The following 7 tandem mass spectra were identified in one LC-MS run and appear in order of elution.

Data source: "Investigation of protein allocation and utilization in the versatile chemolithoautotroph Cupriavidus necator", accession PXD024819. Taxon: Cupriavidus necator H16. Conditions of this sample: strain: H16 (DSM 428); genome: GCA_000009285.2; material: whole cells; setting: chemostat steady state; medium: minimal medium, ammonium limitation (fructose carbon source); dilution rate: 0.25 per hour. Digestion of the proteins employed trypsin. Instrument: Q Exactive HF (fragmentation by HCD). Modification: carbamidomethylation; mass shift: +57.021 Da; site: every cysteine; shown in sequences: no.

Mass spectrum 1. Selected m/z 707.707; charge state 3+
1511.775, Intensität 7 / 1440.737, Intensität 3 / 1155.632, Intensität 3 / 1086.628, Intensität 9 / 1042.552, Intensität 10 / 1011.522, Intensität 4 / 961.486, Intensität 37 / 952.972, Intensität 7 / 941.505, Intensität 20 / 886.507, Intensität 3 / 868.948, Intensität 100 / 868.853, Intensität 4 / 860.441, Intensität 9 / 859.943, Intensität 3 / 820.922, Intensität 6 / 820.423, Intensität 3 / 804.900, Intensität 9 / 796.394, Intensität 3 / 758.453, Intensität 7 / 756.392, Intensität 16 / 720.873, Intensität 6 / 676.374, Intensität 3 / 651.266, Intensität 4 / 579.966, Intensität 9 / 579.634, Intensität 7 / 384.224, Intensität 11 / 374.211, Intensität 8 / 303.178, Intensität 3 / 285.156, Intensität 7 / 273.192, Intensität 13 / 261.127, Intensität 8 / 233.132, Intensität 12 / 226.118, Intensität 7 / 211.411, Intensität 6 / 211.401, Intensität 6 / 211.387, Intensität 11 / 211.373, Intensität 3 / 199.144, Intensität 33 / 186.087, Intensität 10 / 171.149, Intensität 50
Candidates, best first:
1. VVGQPQAGCHSLQLEVNRK picked at isotope +1 - probable, 90%
Backbone bonds with an ion: 8 of 18
Protein match: N-formylglutamate amidohydrolase (hutG2, Q0KCM1)
Taxon: Cupriavidus necator
Ions assigned:
  868.948 y15^2+
  171.149 a2
  961.486 y17^2+
  199.144 b2
  756.392 y13^2+
  384.224 b4
  186.087 int(GQ)
  860.441 y15-17^2+
  1086.628 y9
  758.453 y6
  1511.775 y13
  952.972 y17-17^2+
  285.156 int(VGQ)
  226.118 int(QP)
  720.873 y12^2+
  820.922 y14^2+ 13C
  651.266 int(PQAGCH)
  859.943 y15-18^2+
  1440.737 y12
  820.423 y14^2+
  886.507 y7

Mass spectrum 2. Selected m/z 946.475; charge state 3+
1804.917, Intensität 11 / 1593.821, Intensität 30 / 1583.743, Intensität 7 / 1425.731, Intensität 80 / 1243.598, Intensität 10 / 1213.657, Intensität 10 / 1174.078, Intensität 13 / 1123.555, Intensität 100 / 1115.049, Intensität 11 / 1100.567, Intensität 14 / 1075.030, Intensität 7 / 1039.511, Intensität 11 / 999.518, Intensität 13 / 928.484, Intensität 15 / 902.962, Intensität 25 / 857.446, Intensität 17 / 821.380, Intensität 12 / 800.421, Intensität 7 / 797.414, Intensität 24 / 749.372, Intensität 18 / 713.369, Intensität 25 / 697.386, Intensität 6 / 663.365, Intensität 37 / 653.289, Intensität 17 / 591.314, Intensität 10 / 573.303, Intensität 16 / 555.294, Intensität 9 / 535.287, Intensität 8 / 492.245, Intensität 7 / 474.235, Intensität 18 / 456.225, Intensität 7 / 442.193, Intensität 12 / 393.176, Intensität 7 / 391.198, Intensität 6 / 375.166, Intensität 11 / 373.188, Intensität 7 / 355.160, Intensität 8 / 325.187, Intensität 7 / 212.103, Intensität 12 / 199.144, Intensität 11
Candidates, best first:
1. VVGSFTPAGESPNPAPDLTAAGHPIMFR picked at isotope +1 - confident, 99%
Backbone bonds with an ion: 15 of 27
Ions assigned:
  1123.555 y22^2+
  1425.731 y13
  663.365 y5
  1593.821 y15
  713.369 y13^2+
  902.962 y17^2+
  797.414 y15^2+
  857.446 y7
  573.303 b6-18
  928.484 y8
  1100.567 y10
  1174.078 y23^2+
  999.518 y9
  442.193 int(PAGES)
  212.103 int(PN)
  1039.511 y20^2+
  199.144 b2
  1804.917 y17
  1115.049 y22-17^2+
  1213.657 y11
  591.314 b6
  1243.598 b13
  355.160 int(PAGE)
  393.176 int(GSFT)
  325.187 b4-18
  1075.030 y21^2+
  800.421 y6
  391.198 int(VGSF)

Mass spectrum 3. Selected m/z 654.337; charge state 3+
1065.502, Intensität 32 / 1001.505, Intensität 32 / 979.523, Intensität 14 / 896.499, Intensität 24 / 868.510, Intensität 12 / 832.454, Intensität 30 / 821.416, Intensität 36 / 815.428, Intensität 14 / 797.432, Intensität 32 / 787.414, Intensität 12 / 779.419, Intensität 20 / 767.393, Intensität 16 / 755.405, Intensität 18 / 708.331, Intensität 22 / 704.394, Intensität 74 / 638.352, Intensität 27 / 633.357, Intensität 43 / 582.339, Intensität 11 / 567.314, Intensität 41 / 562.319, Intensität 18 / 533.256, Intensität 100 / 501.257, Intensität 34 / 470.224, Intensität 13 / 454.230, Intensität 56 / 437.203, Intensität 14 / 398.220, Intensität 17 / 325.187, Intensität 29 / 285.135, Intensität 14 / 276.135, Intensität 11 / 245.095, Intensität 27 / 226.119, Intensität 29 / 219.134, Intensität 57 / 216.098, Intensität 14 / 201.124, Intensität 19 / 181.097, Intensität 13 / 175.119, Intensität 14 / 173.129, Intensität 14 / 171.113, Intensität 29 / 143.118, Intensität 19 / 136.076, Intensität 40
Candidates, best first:
1. [Delta:H(2)C(2)]-QAVEIAETNFQAAATAATK - probable, 90%
Backbone bonds with an ion: 11 of 18
Protein match: Phasin (phaP1, Q0KBV4)
Taxon: Cupriavidus necator
Ions assigned:
  704.394 y8
  454.230 b4
  633.357 y7
  567.314 b5
  832.454 y9
  325.187 b3
  226.119 b2
  638.352 b6
  562.319 y6
  767.393 b7
  815.428 y9-17
  979.523 y10
  437.203 b4-17

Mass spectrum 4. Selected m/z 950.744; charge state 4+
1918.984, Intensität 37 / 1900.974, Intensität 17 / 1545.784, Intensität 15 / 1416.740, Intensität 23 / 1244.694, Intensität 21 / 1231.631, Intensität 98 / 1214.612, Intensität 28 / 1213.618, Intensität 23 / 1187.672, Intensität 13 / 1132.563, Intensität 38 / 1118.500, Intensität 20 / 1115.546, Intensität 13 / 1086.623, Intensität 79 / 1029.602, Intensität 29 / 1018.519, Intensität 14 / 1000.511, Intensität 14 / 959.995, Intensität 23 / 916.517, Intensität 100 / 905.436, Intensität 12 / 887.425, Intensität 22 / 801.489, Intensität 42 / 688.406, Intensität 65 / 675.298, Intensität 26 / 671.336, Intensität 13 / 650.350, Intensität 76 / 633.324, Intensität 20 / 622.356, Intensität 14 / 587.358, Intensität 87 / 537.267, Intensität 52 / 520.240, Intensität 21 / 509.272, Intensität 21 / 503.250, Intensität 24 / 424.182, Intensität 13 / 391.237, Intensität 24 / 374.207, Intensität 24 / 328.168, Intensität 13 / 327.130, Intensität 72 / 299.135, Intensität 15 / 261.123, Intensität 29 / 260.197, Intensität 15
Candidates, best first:
1. ITVNQDFSLNVPDNPIIPYIEGDGTGLDITPVMIK picked at isotope +1 - confident, 98%
Backbone bonds with an ion: 18 of 34
Protein match: Isocitrate dehydrogenase [NADP] (icd1, Q0K790)
Taxon: Cupriavidus necator
Ions assigned:
  916.517 y8
  1231.631 b11
  587.358 y5
  1086.623 y10
  650.350 int(PDNPII)
  327.130 int(PDN)
  688.406 y6
  537.267 int(PDNPI)
  801.489 y7
  1132.563 b10
  1918.984 y18
  261.123 int(PY)
  1029.602 y9
  1214.612 b11-17
  675.298 int(PYIEGD)
  503.250 int(PYIE)
  374.207 y3-17
  391.237 y3
  1213.618 b11-18
  1416.740 y14
  959.995 y18^2+
  887.425 b8-18
  1244.694 y12
  1900.974 y18-18
  1545.784 y15
  260.197 y2
  1018.519 b9
  1000.511 b9-18
  1115.546 b10-17
  1187.672 y11
  424.182 int(PDNP)
  671.336 b6
  328.168 int(PVM)
  905.436 b8

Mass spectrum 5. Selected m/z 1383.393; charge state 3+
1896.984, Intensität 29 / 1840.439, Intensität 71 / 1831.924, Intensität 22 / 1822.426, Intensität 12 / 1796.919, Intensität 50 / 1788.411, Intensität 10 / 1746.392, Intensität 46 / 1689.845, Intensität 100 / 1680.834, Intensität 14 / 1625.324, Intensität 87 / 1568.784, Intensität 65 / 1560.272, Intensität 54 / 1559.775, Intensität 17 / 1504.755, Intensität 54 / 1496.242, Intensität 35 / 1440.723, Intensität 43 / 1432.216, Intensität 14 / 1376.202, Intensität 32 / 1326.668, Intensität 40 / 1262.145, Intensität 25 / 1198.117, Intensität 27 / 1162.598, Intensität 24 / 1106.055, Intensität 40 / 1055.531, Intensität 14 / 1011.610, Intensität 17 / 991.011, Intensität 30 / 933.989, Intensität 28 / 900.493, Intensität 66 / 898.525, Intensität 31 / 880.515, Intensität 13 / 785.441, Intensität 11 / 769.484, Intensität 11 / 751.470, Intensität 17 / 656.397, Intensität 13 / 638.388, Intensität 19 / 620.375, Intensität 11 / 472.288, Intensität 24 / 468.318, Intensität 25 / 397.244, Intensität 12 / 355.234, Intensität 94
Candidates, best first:
1. LLQLSTLELQQEVEQALTENPLLERENDWIESPLR picked at isotope +1 - confident, 99%
Backbone bonds with an ion: 20 of 34
Protein match: RNA polymerase sigma-54 factor (rpoN, P28615)
Taxon: Cupriavidus necator
Ions assigned:
  1689.845 y28^2+
  355.234 b3
  1625.324 y27^2+
  1840.439 y31^2+
  900.493 y7
  1568.784 y26^2+
  1560.272 y26-17^2+
  1504.755 y25^2+
  1796.919 y30^2+
  1746.392 y29^2+
  1440.723 y24^2+
  1106.055 y18^2+
  1326.668 y22^2+
  1496.242 y25-17^2+
  1376.202 y23^2+
  898.525 b8
  991.011 y16^2+
  1896.984 y32^2+
  933.989 y15^2+
  1198.117 y20^2+
  1262.145 y21^2+
  468.318 b4
  472.288 y4
  1162.598 y19^2+
  1831.924 y31-17^2+
  638.388 b6-18
  751.470 b7-18
  1011.610 b9
  1559.775 y26-18^2+
  1680.834 y28-18^2+
  1055.531 y17^2+
  1432.216 y24-17^2+
  656.397 b6
  880.515 b8-18
  769.484 b7
  1788.411 y30-17^2+

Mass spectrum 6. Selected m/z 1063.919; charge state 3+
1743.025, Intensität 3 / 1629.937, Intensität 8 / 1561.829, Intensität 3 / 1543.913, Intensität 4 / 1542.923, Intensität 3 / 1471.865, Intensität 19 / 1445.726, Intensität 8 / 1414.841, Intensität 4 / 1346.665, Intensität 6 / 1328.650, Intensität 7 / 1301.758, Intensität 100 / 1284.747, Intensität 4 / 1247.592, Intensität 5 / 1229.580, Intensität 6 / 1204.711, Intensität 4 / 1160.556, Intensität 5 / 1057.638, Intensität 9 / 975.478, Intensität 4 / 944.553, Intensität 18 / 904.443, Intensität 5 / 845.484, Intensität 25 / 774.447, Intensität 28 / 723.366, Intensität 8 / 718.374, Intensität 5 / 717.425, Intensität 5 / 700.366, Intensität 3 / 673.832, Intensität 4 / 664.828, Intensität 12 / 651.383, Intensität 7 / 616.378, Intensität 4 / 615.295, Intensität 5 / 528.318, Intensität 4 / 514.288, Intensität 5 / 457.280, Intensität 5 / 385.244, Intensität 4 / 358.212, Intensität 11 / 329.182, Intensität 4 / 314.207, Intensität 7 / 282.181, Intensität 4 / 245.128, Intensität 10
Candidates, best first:
1. TVLAEGFGEAGQSVVISAGLPFLVAGTTNLLR picked at isotope +2 - confident, 99%
Backbone bonds with an ion: 21 of 31
Protein match: Pyruvate kinase (pyk3, Q0K2M2)
Taxon: Cupriavidus necator
Ions assigned:
  1301.758 y12
  774.447 y7
  845.484 y8
  1471.865 y14
  944.553 y9
  358.212 int(LPF)
  245.128 int(PF)
  1057.638 y10
  1629.937 y16
  1445.726 b15
  1328.650 b14-18
  314.207 b3
  651.383 y12^2+
  1229.580 b13-18
  1346.665 b14
  718.374 b7
  514.288 b5
  1247.592 b13
  717.425 y6
  904.443 b9
  1160.556 b12
  457.280 int(PFLV)
  1414.841 y13
  385.244 b4
  975.478 b10
  329.182 int(TNL)
  1204.711 y11
  616.378 y5
  528.318 int(PFLVA)
  700.366 b7-18
  1743.025 y17

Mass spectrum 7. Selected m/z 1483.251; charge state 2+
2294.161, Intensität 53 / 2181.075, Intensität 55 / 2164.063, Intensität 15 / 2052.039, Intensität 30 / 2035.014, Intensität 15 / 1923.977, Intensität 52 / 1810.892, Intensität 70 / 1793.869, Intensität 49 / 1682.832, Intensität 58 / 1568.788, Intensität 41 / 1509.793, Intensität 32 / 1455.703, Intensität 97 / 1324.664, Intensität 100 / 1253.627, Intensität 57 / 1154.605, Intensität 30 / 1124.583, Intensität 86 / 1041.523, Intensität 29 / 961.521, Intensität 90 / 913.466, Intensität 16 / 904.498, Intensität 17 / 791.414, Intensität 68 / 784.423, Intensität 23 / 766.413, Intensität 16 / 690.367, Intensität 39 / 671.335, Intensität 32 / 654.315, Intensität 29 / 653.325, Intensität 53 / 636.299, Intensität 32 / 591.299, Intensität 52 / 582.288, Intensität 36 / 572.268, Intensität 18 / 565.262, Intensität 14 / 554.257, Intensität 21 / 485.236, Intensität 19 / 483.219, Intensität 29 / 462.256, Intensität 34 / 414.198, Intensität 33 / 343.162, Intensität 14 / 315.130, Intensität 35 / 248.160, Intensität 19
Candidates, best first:
1. ANEVASVIEQIQNLMAEYGLTVEDVTK picked at isotope +1 - confident, 99%
Backbone bonds with an ion: 22 of 26
Protein match: H-NS histone family protein (PHG180, Q7WXF4)
Taxon: Cupriavidus necator
Ions assigned:
  1324.664 y12
  1455.703 y13
  961.521 y9
  1124.583 y10
  1810.892 y16
  791.414 y7
  1682.832 y15
  1253.627 y11
  2181.075 y19
  653.325 b7-18
  2294.161 y20
  591.299 y5
  1923.977 y17
  1793.869 y16-17
  1568.788 y14
  690.367 y6
  315.130 b3
  462.256 y4
  414.198 b4
  1509.793 b14
  671.335 b7
  1154.605 b11
  2052.039 y18
  1041.523 b10
  654.315 b7-17
  784.423 b8
  554.257 b6-18
  248.160 y2
  485.236 b5
  572.268 b6
  904.498 y8
  913.466 b9
  766.413 b8-18
  2035.014 y18-17
  2164.063 y19-17
  343.162 int(NEV)